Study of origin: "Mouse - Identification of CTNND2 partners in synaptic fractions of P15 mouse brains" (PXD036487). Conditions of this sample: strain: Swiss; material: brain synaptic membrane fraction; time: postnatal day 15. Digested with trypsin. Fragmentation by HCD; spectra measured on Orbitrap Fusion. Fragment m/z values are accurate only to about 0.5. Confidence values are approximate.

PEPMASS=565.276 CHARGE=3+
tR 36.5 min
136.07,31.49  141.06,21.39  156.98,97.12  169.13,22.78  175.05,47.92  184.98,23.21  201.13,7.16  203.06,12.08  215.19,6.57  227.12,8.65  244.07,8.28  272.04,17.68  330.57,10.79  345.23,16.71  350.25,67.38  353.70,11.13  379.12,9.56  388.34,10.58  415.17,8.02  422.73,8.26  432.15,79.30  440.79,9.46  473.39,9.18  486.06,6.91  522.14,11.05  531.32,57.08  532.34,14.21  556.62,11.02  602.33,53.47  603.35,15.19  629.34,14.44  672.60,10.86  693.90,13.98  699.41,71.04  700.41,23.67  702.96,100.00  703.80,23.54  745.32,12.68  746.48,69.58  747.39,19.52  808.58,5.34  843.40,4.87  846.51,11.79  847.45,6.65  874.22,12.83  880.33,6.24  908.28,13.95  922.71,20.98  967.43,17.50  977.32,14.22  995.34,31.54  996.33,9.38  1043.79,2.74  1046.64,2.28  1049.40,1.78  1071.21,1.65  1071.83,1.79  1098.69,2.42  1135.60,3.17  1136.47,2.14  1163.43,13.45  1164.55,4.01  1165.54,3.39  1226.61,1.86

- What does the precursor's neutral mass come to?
  Multiplying (m/z − 1.00728) by 3 gives a neutral mass of 1692.806 Da.

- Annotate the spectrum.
  y1 +R (175.05), y3 +GL (345.23), y4 +S (432.15), y5 +V (531.32), y6 +A (602.33), y7 +P (699.41), y7(2+) (350.25), y13(2+) (702.96), y14(2+) +S (746.48), b2 +DS (203.06), b7 (745.32), b8 +Y (908.28), b9 +S (995.34), b11 +PA (1163.43), y4-NH3 (415.17), y10-H2O (1046.64), y13-H2O(2+) (693.90), b2-H2O (184.98), b3-H2O (272.04), a8 (880.33), imm Y (136.07), y5 M+1 (532.34), y6 M+1 (603.35), y7 M+1 (700.41), b9 M+1 (996.33), b11 M+1 (1164.55)

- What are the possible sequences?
  DSSPSRDYSPAVSGLR (0.99)

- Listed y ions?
  y1, y3, y4, y5, y6, y7, y13 and y14.

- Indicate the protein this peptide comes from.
  Microtubule-associated serine/threonine-protein kinase 1 (Mast1, Q9R1L5), residues 952 to 967.

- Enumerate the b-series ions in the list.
  b2, b7, b8, b9 and b11.

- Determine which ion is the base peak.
  m/z 702.96 = y13(2+); the last 13 residues (PSRDYSPAVSGLR), charge 2+.